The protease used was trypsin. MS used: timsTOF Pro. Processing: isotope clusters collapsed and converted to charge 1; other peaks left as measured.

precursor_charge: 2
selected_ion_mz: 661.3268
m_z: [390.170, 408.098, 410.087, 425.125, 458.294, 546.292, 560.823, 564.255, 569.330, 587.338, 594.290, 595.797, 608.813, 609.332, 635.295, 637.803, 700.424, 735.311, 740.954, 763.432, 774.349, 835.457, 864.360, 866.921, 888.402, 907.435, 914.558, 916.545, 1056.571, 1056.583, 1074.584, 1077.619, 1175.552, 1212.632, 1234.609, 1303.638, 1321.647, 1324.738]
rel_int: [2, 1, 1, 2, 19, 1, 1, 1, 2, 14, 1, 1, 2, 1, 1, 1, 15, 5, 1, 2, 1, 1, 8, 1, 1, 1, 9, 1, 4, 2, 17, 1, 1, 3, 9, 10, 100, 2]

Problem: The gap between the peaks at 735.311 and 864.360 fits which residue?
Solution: The spacing comes out at 129.049. That corresponds to glutamate (E), residue mass 129.043.

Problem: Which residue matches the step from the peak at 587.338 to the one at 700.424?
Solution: It works out to 113.086, which fits leucine or isoleucine (L/I) (residue mass 113.084).

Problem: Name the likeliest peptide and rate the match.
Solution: SC(cam)C(cam)K(hib)LEPTLK - probable, 90%

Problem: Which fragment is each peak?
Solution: 1321.647 prec, 458.294 y4, 1074.584 y8, 700.424 y6, 587.338 y5, 914.558 y7, 1234.609 y9, 864.360 b6, 735.311 b5, 1056.571 y8-18, 569.330 y5-18, 608.813 y9-18^2, 408.098 b3, 1175.552 b9

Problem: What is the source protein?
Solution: D-amino-acid oxidase (Dao, P18894), residues 260 to 269.

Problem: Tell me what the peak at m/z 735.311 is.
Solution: At m/z 735.311 the ion is b5, which denotes the first 5 residues (SCCKL), charge 1+.

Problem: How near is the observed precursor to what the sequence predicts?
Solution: Expected m/z 661.3282; deviation -2.1 ppm.

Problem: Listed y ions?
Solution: y4, y5, y6, y7, y8 and y9.